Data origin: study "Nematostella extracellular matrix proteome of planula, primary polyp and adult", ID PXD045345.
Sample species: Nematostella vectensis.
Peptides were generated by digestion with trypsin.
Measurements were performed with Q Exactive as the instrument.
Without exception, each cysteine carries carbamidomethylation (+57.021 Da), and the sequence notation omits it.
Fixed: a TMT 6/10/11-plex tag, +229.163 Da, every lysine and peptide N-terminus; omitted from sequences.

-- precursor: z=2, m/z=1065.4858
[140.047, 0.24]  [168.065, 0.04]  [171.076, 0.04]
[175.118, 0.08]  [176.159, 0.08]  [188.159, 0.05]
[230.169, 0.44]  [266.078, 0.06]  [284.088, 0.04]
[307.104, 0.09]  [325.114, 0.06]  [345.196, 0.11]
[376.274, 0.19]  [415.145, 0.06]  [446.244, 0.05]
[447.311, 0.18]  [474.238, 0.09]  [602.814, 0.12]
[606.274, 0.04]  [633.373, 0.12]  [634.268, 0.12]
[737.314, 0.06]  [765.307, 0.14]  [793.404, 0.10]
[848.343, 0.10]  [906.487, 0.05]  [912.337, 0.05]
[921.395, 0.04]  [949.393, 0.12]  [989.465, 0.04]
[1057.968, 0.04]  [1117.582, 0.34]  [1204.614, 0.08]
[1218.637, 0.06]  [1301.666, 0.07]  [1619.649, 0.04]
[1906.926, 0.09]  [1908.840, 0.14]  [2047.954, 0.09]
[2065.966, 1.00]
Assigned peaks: 230.169 = whole tag, 345.196 = b1+, 376.274 = y1+, 446.244 = a2+, 447.311 = y2+, 474.238 = b2+, 606.274 = a3+, 633.373 = y4+, 634.268 = b3+, 737.314 = a4+, 765.307 = b4+, 793.404 = y5+, 848.343 = b5-CH4SO+, 906.487 = y6+, 912.337 = b5+, 949.393 = b6-CH4SO+, 1117.582 = y8+, 1218.637 = y9+, 1301.666 = y10-CH4SO+
Suggested sequence: DECMM(ox)TPNLCGEAK
Match confidence: 98%
Theoretical neutral mass: 2128.9667 Da
Explained intensity: 49%
Protein: EGF-like domain-containing protein (NEMVEDRAFT_v1g18668, A7SBZ2)
Residues: 1-14
Organism: Nematostella vectensis
Stretches of unproven order: P7-N8, G11-E12